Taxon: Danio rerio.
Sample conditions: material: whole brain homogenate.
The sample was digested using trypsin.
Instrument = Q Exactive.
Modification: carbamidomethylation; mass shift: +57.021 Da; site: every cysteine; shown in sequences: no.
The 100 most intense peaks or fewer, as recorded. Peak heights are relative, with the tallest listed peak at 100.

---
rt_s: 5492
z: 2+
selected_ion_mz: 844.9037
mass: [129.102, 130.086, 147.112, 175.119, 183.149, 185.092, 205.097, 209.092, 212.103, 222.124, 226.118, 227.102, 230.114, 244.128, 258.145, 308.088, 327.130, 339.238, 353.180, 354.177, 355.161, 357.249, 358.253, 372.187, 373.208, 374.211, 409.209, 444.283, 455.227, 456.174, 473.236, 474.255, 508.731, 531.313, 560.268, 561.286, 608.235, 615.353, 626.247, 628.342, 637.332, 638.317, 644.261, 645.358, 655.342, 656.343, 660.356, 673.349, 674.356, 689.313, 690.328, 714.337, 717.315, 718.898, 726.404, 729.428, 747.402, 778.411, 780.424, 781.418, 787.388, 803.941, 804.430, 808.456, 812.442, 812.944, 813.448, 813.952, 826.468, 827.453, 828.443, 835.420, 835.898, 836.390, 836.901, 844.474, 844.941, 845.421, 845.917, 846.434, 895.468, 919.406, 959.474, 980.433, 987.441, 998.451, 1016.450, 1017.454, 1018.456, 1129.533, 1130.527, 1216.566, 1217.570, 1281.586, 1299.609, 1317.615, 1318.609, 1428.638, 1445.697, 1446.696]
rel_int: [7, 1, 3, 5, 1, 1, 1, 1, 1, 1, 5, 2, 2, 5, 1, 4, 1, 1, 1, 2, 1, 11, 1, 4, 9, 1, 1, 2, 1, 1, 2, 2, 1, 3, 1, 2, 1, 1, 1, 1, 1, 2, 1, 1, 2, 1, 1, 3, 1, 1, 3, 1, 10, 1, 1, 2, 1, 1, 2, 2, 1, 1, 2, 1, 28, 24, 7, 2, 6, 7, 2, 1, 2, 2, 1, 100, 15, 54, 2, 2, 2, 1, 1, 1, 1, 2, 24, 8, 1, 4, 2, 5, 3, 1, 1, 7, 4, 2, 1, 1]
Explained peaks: [(147.112, "y1 +K"), (373.208, "y3 +PE"), (474.255, "y4 +T"), (561.286, "y5 +S"), (690.328, "y6 +E"), (919.406, "y8 +ND"), (1016.450, "y9 +P"), (508.731, "y9^2"), (1129.533, "y10 +L"), (1216.566, "y11 +S"), (1317.615, "y12 +T"), (787.388, "y14^2 +KQ"), (244.128, "b2 +DK"), (372.187, "b3 +Q"), (473.236, "b4 +T"), (560.268, "b5 +S"), (673.349, "b6 +L"), (129.102, "y1-H2O"), (130.086, "y1-NH3"), (258.145, "y2-H2O"), (1299.609, "y12-H2O"), (1428.638, "y13-NH3"), (714.337, "y13-H2O^2"), (226.118, "b2-H2O"), (227.102, "b2-NH3"), (354.177, "b3-H2O"), (355.161, "b3-NH3"), (455.227, "b4-H2O"), (655.342, "b6-H2O"), (645.358, "a6"), (835.898, "precursor-H2O^2"), (836.390, "precursor-NH3^2"), (212.103, "int. PN"), (230.114, "int. QT"), (327.130, "int. PND"), (456.174, "int. PNDE"), (374.211, "y3 13C"), (656.343, "b6-H2O 13C"), (674.356, "b6 13C"), (1017.454, "y9 13C"), (1018.456, "y9 13C2"), (1130.527, "y10 13C"), (1217.570, "y11 13C"), (1318.609, "y12 13C")]
Hits:
1. DKQTSLPNDESTPEK (confidence 0.99)
Chemical formula: C69H113N19O30; Cleavages seen: 12 of 14; Protein's organism: Danio rerio